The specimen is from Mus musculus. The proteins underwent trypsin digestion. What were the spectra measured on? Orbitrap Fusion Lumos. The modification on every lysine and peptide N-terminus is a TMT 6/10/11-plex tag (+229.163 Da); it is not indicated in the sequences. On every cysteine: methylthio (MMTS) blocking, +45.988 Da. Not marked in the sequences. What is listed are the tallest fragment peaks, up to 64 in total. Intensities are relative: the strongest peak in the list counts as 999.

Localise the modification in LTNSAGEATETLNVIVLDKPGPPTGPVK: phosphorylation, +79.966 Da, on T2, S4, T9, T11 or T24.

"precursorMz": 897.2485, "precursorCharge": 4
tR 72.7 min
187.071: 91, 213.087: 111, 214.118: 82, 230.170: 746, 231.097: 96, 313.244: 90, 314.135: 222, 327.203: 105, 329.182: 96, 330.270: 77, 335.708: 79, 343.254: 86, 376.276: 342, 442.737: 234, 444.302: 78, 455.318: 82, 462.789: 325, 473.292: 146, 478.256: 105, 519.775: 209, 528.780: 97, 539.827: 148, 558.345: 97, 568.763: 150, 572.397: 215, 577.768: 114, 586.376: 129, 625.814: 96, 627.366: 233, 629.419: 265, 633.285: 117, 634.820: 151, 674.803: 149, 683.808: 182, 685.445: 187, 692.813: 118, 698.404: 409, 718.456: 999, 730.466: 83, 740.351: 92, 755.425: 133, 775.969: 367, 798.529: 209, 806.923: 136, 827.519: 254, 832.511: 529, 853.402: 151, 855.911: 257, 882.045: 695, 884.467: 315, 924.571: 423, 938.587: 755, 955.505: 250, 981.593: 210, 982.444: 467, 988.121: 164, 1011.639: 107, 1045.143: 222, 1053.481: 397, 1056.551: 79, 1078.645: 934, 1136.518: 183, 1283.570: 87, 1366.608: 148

When tested against b2 at 444.302 and b3 at 558.345, the placement at S4 holds and the placement at T2 does not. What is seen for b6 at 853.402, b7 at 982.444 and b8 at 1053.481 fits S4 and does not fit T9. Putting the modification on S4 matches b6 at 853.402, b7 at 982.444 and b8 at 1053.481; putting it on T11 does not. The site is S4, and the peptide is written LTNS[Phospho]AGEATETLNVIVLDKPGPPTGPVK.

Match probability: 0.99
Assigned peaks: 187.071 is internal GE | 213.087 is internal TE-H2O | 214.118 is internal NV | 230.170 is tag ion | 231.097 is internal TE | 327.203 is internal LNV | 329.182 is internal TLN | 343.254 is b1 | 376.276 is y1 | 444.302 is b2 | 455.318 is internal KP | 462.789 is y7 2+ | 473.292 is internal DK | 539.827 is y9 2+ | 558.345 is b3 | 572.397 is y3 | 586.376 is internal LDK | 627.366 is b4-H3PO4 | 629.419 is y4 | 685.445 is internal VLDK | 698.404 is b5-H3PO4 | 718.456 is y10 2+ | 730.466 is y5 | 755.425 is b6-H3PO4 | 775.969 is y11 2+ | 827.519 is y6 | 832.511 is y12 2+ | 853.402 is b6 | 882.045 is y13 2+ | 884.467 is b7-H3PO4 | 924.571 is y7 | 938.587 is y14 2+ | 955.505 is b8-H3PO4 | 981.593 is y8 | 982.444 is b7 | 988.121 is y15 2+ | 1045.143 is y16 2+ | 1053.481 is b8 | 1056.551 is b9-H3PO4 | 1078.645 is y9 | 1136.518 is b9-H2O | 1283.570 is b10 | 1366.608 is b11-H2O